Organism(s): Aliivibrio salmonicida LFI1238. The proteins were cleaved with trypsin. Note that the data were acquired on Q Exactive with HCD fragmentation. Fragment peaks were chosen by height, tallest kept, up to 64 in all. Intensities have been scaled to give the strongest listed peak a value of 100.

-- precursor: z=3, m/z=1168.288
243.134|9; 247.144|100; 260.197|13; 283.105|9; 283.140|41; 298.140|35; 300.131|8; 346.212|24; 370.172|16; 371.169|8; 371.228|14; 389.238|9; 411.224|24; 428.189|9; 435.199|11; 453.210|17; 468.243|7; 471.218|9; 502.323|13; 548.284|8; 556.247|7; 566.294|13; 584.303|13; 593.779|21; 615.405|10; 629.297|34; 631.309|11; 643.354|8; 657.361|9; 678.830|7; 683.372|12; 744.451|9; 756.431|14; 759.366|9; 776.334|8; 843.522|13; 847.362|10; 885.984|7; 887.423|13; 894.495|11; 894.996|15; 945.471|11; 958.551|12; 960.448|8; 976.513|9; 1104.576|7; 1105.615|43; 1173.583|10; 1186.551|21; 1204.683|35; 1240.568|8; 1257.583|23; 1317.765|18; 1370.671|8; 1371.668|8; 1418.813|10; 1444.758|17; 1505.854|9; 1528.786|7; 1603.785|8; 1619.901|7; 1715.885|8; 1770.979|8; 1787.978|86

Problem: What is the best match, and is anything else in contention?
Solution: FVVPAELGYGAQGNQAIPANSTLVFDVELLEIK
How sure: very high, 99%

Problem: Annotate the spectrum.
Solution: 247.144 b2, 1787.978 y16, 1105.615 y9, 283.140 int. PAN, 298.140 int. PAE, 1204.683 y10, 346.212 b3, 411.224 int. PAEL, 1317.765 y11, 370.172 int. PANS, 894.996 y16^2 13C, 371.228 y3-H2O, 756.431 b7, 584.303 int. PANSTL, 502.323 y4, 843.522 y7, 260.197 y2, 958.551 y8, 631.309 int. PAELGY, 894.495 y16^2, 1418.813 y12, 615.405 y5, 744.451 y6, 471.218 int. PANST, 976.513 b9, 1505.854 y13, 243.134 int. EL, 389.238 y3, 428.189 int. QGNQ, 371.169 int. AQGN, 1715.885 b17, 300.131 int. QGN, 1104.576 b11, 468.243 int. PAELG, 885.984 y16-NH3^2, 1619.901 y14

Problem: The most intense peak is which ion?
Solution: The m/z 247.144 peak is b2, meaning the first 2 residues (FV), charge 1+.

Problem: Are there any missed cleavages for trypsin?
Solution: Zero missed sites.

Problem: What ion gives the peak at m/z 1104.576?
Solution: The peak at m/z 1104.576 is the ion b11, which here means the first 11 residues (FVVPAELGYGA), charge 1+.

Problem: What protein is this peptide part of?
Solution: Peptidyl-prolyl cis-trans isomerase (fkpA, B6EPR0), residues 225 to 257.